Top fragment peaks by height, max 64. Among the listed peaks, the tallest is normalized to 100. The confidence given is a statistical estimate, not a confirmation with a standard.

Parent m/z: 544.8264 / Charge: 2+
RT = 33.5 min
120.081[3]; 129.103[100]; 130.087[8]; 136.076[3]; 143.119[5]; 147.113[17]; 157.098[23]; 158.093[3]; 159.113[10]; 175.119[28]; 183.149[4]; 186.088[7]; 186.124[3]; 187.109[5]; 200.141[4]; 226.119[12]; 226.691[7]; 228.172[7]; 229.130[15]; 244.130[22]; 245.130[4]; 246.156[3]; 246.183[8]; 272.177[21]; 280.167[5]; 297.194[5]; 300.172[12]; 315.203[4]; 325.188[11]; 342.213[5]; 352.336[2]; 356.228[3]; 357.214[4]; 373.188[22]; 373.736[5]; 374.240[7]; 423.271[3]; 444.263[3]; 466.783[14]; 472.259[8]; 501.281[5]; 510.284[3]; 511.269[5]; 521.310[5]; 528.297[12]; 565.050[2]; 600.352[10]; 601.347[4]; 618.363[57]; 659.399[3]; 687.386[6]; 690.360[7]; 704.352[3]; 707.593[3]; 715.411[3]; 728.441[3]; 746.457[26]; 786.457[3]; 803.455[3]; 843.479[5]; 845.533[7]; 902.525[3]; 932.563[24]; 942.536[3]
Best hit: GVSVKPFQVK - high, 99%
Modified residues: none; Bonds covered: 8 of 9; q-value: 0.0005; Source protein: DNA topoisomerase 2-beta (TOP2B, Q02880); Residues: 369-378; Neutral mass: 1087.638 Da; Stretches of unproven order: G1-V2
Fragment ions: 120.081 is imm. F, 129.103 is a2, 130.087 is y1-NH3, 147.113 is y1, 157.098 is b2, 159.113 is int VS-CO, 187.109 is int VS, 226.119 is b3-H2O, 228.172 is y2-H2O, 244.130 is b3, 245.130 is int PF, 246.183 is y2, 297.194 is int SVK-H2O, 315.203 is int SVK, 325.188 is b4-H2O, 356.228 is y3-H2O, 357.214 is y3-NH3, 373.188 is int PFQ, 373.736 is y6++, 374.240 is y3, 423.271 is y7++, 466.783 is y8++, 472.259 is int PFQV, 501.281 is int KPFQ, 521.310 is y4, 618.363 is y5, 715.411 is b7, 746.457 is y6, 843.479 is b8, 845.533 is y7, 932.563 is y8, 942.536 is b9

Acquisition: Species sampled: Homo sapiens. Sample conditions: strain: HEK293T; material: nuclear extract; extract: pull-down with biotinylated G4-containing core promoter DNA; treatment: TMPyP4; dose: 20 µM. Proteins were subjected to digestion with trypsin. The fragmentation method was HCD, and the measurements were made on Orbitrap Exploris 480.